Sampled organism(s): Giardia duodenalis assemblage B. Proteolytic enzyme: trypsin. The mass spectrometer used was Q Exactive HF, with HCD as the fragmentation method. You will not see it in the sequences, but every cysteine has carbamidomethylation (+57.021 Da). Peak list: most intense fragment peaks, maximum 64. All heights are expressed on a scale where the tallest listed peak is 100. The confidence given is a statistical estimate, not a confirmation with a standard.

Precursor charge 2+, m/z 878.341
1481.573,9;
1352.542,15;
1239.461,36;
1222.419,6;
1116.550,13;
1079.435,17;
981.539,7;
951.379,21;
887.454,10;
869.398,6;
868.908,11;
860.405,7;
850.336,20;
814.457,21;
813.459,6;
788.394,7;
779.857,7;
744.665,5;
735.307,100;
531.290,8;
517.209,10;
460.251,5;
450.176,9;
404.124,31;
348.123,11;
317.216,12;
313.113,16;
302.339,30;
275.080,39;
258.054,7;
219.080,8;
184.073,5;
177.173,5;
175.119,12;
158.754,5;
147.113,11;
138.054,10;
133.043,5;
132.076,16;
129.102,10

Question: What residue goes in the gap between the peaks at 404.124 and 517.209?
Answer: Difference 113.085, in line with leucine or isoleucine (L/I) (residue mass 113.084).

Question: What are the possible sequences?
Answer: NCELCQTDPSTCDR
Match probability: 99%
Runners-up: none found

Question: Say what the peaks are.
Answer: y1 +R (175.119), y3 +CD (450.176), y6 +PST (735.307), y7 +D (850.336), y8 +T (951.379), y9 +Q (1079.435), y10 +C (1239.461), y11 +L (1352.542), y12 +E (1481.573), b2 +NC (275.080), b3 +E (404.124), b4 +L (517.209), b2-NH3 (258.054), imm. C(cam) (133.043)

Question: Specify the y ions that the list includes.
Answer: y1, y3, y6, y7, y8, y9, y10, y11 and y12.

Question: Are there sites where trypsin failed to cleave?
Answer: No.

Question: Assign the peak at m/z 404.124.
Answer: The peak at m/z 404.124 belongs to b3, i.e. the first 3 residues (NCE), charge 1+.

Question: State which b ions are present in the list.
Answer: b2, b3 and b4.